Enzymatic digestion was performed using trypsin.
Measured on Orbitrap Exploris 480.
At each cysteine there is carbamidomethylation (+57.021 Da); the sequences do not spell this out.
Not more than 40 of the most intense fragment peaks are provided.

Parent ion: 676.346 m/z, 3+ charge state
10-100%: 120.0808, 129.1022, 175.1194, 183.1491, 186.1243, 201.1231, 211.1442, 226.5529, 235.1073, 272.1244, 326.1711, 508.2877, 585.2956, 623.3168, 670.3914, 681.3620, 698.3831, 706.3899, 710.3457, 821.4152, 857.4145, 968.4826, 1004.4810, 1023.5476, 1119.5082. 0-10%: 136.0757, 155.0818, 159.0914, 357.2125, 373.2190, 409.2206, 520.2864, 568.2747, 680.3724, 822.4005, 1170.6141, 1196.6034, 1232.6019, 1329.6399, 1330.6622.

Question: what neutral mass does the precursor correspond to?
Mass (neutral) 2026.016 Da, computed as (m/z − 1.00728) × 3.

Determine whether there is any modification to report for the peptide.
Nope.

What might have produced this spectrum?
KLDGNGIPLDFFSDVYAR - 0.99

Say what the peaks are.
imm F at 120.0808 | imm Y at 136.0757 | y1 at 175.1194 | IP-CO internal at 183.1491 | IP internal at 211.1442 | FS internal at 235.1073 | PLD internal at 326.1711 | b3 at 357.2125 | y3 at 409.2206 | y4 at 508.2877 | b6-NH3 at 568.2747 | b6 at 585.2956 | y5 at 623.3168 | a7 at 670.3914 | b7-H2O at 680.3724 | b7-NH3 at 681.3620 | b7 at 698.3831 | y6 at 710.3457 | y7 at 857.4145 | y8 at 1004.4810 | b10 at 1023.5476 | y9 at 1119.5082 | b11 at 1170.6141 | y10 at 1232.6019 | y11 at 1329.6399

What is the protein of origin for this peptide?
ABC-type dipeptide transport system, periplasmic component (Ferpe_0761, H9UBI5), residues 357 to 374.

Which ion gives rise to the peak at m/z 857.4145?
That's y7 at m/z 857.4145, in other words the last 7 residues (FSDVYAR), charge 1+.

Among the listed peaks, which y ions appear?
y1, y3, y4, y5, y6, y7, y8, y9, y10 and y11.